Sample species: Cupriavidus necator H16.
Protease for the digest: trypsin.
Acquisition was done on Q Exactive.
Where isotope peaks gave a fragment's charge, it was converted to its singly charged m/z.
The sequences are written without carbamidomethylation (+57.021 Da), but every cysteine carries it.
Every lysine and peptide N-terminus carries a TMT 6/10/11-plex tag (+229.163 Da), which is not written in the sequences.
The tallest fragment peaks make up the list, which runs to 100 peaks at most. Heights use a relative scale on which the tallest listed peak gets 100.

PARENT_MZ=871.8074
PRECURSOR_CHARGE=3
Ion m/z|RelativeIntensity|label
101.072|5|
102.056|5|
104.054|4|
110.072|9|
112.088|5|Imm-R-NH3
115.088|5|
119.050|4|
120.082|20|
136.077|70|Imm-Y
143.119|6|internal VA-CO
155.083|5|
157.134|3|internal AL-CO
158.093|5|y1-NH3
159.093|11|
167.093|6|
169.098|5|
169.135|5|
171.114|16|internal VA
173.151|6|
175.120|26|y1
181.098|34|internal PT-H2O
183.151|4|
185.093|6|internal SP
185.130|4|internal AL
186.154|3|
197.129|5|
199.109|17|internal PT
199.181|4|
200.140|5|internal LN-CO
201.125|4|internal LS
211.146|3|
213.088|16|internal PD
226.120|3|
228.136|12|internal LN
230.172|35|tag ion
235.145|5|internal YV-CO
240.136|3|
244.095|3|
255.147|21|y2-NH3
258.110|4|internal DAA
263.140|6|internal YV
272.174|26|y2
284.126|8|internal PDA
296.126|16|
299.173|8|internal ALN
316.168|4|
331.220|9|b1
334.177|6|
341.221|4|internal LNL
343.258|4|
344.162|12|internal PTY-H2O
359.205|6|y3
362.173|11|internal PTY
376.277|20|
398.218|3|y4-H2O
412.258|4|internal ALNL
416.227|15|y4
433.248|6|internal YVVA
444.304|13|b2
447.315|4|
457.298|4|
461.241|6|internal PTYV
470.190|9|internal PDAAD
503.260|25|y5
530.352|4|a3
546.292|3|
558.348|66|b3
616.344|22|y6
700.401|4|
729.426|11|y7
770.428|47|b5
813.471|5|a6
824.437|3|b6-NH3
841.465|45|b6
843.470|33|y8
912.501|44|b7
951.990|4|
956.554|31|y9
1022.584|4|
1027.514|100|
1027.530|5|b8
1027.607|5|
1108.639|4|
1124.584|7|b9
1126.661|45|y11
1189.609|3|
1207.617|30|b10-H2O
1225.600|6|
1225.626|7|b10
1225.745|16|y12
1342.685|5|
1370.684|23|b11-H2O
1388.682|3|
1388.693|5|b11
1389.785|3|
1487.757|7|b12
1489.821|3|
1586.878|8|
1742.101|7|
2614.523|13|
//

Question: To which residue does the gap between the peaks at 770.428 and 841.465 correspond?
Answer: The separation is 71.037, consistent with alanine (A) at residue mass 71.037.

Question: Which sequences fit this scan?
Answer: TLNPDAADPTYVVALNLLSGSPR
Match confidence: 0.99
Alternative assignments: n/a

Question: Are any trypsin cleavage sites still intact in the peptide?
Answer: It has none.